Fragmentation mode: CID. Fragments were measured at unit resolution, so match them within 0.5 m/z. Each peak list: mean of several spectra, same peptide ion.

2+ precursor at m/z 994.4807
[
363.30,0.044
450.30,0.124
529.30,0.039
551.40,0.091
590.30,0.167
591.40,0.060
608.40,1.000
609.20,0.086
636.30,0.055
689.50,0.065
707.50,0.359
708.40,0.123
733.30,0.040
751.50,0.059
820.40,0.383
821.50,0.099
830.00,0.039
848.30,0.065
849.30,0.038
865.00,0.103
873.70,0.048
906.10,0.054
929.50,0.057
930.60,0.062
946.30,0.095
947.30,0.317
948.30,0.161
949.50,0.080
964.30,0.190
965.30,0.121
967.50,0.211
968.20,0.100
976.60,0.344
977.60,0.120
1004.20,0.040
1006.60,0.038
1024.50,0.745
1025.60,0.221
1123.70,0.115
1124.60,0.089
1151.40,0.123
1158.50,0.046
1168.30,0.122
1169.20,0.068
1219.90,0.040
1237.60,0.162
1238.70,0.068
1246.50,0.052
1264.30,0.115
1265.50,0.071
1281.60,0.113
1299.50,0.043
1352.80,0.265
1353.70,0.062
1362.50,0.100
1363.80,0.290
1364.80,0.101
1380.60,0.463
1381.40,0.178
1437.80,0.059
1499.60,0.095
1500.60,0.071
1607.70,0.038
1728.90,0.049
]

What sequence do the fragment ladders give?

The precursor at m/z 994.4807, charge 2+, has a neutral mass of 1986.947 Da.

y series, read from the C-terminus, beginning at water plus a proton (19.018):
y(n) 363.30: +344.28 = unidentified residues
y(n) 450.30: +87.00 = S
y(n) 551.40: +101.10 = T
y(n) 608.40: +57.00 = G
y(n) 707.50: +99.10 = V
y(n) 820.40: +112.90 = L/I
y(n) 967.50: +147.10 = F
y(n) 1024.50: +57.00 = G
y(n) 1123.70: +99.20 = V
y(n) 1237.60: +113.90 = N
y(n) 1352.80: +115.20 = D
y(n) 1499.60: +146.80 = F
y(n) 1728.90: +229.30 = a gap that fits D + N, or K/Q + T (order open)
Remainder from the last y ion to MH+: 259.05 = a gap that fits C + R, or K/Q + M (order open)

b ions in order from the N-terminus, measured from a proton (1.007):
b(n) 636.30: +635.29 = unidentified residues
b(n) 751.50: +115.20 = D
b(n) 964.30: +212.80 = a gap that fits G + R, or N + V (order open)
b(n) 1168.30: +204.00 = a gap that fits C + T, or F + G, or G + M(+15.99) (order open)
b(n) 1281.60: +113.30 = L/I
b(n) 1380.60: +99.00 = V
b(n) 1437.80: +57.20 = G

What the steps support is {259.05}{229.30}FDNVGFLVGTS{344.28}; they leave the rest open. Mass does not tell L from I, so L stands for either.

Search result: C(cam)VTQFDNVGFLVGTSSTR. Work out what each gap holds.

- C(cam)V: calculated 259.099, observed 259.05
- TQ: calculated 229.106, observed 229.30
- STR: calculated 344.181, observed 344.28
Total: 1986.947 Da calculated, 1986.947 Da from the precursor.

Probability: 99%
Identified fragments: y3 at 363.30, y4 at 450.30, y5 at 551.40, y6 at 608.40, y7 at 707.50, y8 at 820.40, y9 at 967.50, y10 at 1024.50, y11 at 1123.70, y12 at 1237.60, y13 at 1352.80, y14 at 1499.60, y16 at 1728.90, y16 2+ at 865.00, b5 at 636.30, b6 at 751.50, b8 at 964.30, b10 at 1168.30, b11 at 1281.60, b12 at 1380.60, b13 at 1437.80, y6-H2O at 590.30, y7-H2O at 689.50, y10-H2O at 1006.60, b6-H2O at 733.30, b7-NH3 at 848.30, b8-H2O at 946.30, b8-NH3 at 947.30, b9-NH3 at 1004.20, b10-NH3 at 1151.40, b12-H2O at 1362.50, b12-NH3 at 1363.80, b15-H2O at 1607.70, y7 M+1 at 708.40, y8 M+1 at 821.50, b7-NH3 M+1 at 849.30, b8-NH3 M+1 at 948.30, b8 M+1 at 965.30, y10 M+1 at 1025.60, y11 M+1 at 1124.60, b10 M+1 at 1169.20, y12 M+1 at 1238.70, y13 M+1 at 1353.70, b12-NH3 M+1 at 1364.80, b12 M+1 at 1381.40, y14 M+1 at 1500.60